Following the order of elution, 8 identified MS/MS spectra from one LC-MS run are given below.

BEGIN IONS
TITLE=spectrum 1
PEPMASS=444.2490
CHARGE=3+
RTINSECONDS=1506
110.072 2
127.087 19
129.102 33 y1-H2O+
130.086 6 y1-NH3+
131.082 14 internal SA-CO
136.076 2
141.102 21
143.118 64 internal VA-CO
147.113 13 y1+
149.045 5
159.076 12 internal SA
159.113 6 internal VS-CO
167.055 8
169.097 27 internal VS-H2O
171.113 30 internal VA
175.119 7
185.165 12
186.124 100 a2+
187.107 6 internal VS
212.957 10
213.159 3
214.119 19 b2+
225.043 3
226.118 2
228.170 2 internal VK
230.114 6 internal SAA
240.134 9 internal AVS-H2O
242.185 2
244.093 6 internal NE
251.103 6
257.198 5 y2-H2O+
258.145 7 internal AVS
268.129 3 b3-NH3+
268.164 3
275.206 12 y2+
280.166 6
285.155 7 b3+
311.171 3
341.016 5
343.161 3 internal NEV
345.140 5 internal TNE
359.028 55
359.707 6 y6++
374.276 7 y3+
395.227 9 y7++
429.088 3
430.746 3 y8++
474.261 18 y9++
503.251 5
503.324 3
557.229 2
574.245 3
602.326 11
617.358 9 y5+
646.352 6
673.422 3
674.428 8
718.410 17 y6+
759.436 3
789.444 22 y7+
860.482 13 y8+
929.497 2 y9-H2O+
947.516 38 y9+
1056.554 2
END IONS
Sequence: NVAVSAATNEVKK (confidence 0.99)
Neutral mass: 1329.725 Da | Stretches of unproven order: N1-V2, N9-E10

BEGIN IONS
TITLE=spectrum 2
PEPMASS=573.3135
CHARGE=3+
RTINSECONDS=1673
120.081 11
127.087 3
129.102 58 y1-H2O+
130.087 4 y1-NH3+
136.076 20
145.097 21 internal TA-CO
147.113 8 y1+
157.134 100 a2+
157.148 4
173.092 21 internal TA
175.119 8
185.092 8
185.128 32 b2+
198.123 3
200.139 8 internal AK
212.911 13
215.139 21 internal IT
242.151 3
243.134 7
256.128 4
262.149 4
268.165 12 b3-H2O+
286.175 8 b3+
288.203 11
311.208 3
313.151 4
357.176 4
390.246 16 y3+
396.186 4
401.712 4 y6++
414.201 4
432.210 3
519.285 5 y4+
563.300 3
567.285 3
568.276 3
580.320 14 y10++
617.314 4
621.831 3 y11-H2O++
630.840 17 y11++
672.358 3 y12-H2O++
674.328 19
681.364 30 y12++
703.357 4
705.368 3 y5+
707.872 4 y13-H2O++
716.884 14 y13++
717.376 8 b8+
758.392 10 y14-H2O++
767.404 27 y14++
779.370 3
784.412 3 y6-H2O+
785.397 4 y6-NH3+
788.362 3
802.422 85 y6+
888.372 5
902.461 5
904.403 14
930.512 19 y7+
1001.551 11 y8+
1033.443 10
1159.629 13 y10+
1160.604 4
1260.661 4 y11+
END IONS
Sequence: AITATTGTAKPWESRK (confidence 0.99)
Neutral mass: 1716.919 Da | Stretches of unproven order: A1-I2, G7-T8, S14-R15

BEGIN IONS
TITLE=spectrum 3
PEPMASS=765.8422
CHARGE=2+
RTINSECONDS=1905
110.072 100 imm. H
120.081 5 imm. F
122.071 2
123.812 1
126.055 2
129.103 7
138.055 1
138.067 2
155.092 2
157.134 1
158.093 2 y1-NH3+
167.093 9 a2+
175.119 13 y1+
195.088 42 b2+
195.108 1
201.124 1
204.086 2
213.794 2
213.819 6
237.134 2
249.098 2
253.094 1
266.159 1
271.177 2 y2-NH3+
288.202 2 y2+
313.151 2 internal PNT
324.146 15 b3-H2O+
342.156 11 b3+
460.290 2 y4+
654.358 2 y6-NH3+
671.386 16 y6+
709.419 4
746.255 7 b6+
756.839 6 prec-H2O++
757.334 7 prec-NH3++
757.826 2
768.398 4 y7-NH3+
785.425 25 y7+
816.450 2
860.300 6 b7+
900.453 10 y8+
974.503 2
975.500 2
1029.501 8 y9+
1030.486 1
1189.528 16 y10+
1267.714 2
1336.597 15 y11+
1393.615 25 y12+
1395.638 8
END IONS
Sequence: HGFC(cam)EDNPNTALR (confidence 0.99)
Neutral mass: 1529.670 Da | Stretches of unproven order: P8-N9, T10-A11

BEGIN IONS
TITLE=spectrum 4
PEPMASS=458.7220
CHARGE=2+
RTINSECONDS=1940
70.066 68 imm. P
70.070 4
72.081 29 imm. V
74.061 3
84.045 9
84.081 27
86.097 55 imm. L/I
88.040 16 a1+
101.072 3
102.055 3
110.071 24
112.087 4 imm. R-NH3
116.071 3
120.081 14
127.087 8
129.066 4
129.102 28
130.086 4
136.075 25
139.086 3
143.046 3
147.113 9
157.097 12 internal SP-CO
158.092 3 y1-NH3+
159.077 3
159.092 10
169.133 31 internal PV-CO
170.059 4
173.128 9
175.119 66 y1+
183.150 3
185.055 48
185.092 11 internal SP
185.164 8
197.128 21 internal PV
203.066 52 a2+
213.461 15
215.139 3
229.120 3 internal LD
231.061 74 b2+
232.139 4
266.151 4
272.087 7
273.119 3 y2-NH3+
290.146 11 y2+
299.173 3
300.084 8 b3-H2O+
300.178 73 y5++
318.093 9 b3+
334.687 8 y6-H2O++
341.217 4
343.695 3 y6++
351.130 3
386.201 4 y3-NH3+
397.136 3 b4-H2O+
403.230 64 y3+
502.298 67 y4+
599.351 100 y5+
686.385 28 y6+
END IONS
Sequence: DDSPVLDR (confidence 0.99)
Neutral mass: 915.429 Da | Stretches of unproven order: none

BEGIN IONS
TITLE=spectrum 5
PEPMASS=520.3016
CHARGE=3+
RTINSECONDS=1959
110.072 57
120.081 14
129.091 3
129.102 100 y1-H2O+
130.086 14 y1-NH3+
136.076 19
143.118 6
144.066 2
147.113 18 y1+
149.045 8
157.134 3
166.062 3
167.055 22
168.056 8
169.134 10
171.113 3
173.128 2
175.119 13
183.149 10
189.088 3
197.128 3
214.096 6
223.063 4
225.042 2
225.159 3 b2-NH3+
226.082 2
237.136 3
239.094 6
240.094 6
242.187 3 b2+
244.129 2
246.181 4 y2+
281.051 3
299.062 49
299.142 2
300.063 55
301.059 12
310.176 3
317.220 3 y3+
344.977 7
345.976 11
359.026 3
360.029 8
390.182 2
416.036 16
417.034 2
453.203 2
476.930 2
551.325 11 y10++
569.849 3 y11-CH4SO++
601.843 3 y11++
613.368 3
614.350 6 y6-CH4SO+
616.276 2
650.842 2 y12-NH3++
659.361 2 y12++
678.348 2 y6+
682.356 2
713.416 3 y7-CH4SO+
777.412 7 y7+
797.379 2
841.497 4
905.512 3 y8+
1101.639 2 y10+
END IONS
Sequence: LKDTPVKVM(ox)VDAVK (confidence 0.90)
Neutral mass: 1557.883 Da | Stretches of unproven order: L1-K2, P5-V6, M9-D11

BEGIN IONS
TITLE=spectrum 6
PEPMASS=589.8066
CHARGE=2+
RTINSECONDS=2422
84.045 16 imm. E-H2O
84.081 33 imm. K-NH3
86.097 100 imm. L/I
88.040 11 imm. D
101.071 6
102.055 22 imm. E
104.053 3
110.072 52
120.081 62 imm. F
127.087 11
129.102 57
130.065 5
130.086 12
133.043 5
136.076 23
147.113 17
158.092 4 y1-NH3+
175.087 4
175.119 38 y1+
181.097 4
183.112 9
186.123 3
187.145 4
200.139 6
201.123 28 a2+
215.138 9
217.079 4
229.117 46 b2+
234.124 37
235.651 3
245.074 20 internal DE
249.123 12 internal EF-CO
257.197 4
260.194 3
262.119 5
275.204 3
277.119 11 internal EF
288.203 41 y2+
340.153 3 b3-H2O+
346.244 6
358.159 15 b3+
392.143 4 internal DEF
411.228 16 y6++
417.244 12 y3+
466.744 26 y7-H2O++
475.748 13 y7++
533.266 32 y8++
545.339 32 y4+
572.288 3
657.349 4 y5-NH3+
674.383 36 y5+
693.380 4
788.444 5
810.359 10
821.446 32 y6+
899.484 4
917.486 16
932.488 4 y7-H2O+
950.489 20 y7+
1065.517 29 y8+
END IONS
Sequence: LDEFEKELR (confidence 0.99)
Neutral mass: 1177.599 Da | Stretches of unproven order: none

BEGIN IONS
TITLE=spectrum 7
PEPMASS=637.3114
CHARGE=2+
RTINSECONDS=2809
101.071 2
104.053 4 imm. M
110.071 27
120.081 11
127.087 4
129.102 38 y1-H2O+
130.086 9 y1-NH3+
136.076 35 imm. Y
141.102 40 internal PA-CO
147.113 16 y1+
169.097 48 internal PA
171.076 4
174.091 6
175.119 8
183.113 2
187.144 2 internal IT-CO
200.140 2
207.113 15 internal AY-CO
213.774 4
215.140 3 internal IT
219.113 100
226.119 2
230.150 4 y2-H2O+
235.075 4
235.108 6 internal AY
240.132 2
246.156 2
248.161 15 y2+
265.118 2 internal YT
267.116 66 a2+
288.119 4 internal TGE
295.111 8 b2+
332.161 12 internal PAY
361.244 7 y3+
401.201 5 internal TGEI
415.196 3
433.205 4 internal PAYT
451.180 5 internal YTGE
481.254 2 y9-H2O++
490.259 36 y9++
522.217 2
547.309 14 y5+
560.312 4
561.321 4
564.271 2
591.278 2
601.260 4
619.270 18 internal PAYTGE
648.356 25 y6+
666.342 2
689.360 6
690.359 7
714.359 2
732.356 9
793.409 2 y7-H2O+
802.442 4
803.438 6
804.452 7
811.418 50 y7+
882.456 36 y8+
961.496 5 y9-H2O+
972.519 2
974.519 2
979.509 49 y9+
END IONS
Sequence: YMPAYTGEITK (confidence 0.99)
Neutral mass: 1272.608 Da | Stretches of unproven order: Y1-M2, G7-E8

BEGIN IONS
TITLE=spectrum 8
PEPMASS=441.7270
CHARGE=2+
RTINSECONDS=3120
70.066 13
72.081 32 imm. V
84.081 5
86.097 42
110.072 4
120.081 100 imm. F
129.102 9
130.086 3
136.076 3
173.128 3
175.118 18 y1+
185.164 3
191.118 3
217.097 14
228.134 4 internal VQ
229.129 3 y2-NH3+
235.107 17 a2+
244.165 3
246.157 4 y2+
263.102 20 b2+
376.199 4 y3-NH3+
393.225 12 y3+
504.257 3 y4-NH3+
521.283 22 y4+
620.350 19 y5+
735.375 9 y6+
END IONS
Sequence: FDVQFAR (confidence 0.99)
Neutral mass: 881.439 Da | Stretches of unproven order: none

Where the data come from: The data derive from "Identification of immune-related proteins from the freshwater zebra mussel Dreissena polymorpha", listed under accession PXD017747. The biological source of the sample is Dreissena polymorpha. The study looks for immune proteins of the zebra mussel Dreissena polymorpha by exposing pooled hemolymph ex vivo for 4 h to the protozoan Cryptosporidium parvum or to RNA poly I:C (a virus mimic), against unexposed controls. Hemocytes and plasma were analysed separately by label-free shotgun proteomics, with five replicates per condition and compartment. The peptides result from digestion with trypsin. Mass spectrometer used: Q Exactive HF.